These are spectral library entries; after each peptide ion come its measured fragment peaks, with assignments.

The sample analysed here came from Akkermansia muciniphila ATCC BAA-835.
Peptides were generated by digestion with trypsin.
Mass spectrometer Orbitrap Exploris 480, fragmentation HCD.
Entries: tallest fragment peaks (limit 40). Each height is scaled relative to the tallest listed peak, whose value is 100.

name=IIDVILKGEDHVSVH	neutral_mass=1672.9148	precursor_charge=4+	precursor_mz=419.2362
#ProductMz,rel. int.,Annotation
1007.49,25,y9
879.39,49,y8
724.38,37,y13(2+)
691.32,21,
670.42,21,
666.86,26,y12(2+)
617.33,57,y11(2+)
573.36,34,
572.36,17,
560.79,85,y10(2+)
520.95,25,y14(3+)
507.29,16,
504.25,83,y9(2+)
483.26,36,y13(3+)
460.28,20,
444.91,20,
441.25,23,y4
440.20,26,y8(2+)
411.89,19,y11(3+)
361.21,25,
360.21,23,
359.21,17,
342.17,26,y3
335.72,20,
328.19,49,int. IDV
304.11,17,
263.10,21,
261.16,17,
235.11,39,
229.12,35,int. ID
215.10,36,int. DV
201.12,17,int. ID-CO
199.18,65,a2
187.11,67,int. VS
185.16,16,
156.08,100,y1
136.08,17,
129.10,73,
120.08,53,
110.07,62,immonium H
END
Estimated probability: 99%